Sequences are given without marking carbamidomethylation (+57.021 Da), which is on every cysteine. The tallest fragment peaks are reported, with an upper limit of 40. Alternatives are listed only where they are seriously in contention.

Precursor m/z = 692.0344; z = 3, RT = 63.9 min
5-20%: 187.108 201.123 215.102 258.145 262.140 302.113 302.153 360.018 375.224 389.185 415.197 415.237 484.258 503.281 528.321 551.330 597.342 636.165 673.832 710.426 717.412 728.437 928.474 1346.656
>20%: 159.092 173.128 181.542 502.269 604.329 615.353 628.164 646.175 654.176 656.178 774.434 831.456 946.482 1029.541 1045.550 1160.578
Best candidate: SLGMILLWDVDGGLTQIDK (0.99)
Molecular formula: C93H152N22O29S
Calculated mass: 2073.0816 Da
Precursor mass error: -0.1 ppm
Matched intensity: 66%
Bonds covered: 16 of 18
Protein match: 26S proteasome non-ATPase regulatory subunit 2 (PSMD2, Q13200)
Taxon: Homo sapiens
Cleavage: one end was not made by the enzyme
Peak identities: {"262.140": "y2", "375.224": "y3", "503.281": "y4", "604.329": "y5", "717.412": "y6", "774.434": "y7", "831.456": "y8", "946.482": "y9", "1045.550": "y10", "1160.578": "y11", "1346.656": "y12", "673.832": "y12 2+", "201.123": "b2", "258.145": "b3", "389.185": "b4", "502.269": "b5", "615.353": "b6", "728.437": "b7", "1029.541": "b9", "928.474": "y9-H2O", "484.258": "b5-H2O", "597.342": "b6-H2O", "710.426": "b7-H2O", "173.128": "a2", "187.108": "internal-DV-CO", "215.102": "internal-DV", "302.113": "internal-WD", "302.153": "internal-LGM", "415.197": "internal-LWD", "415.237": "internal-LGMI", "159.092": "immonium W"}

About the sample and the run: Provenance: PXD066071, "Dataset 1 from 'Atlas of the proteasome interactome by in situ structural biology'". Sample from Homo sapiens. Conditions of this sample: treatment: in situ SDA crosslinking with UV; fraction: SEC fraction 6. Digestion protease: trypsin. Instrument: Orbitrap Eclipse.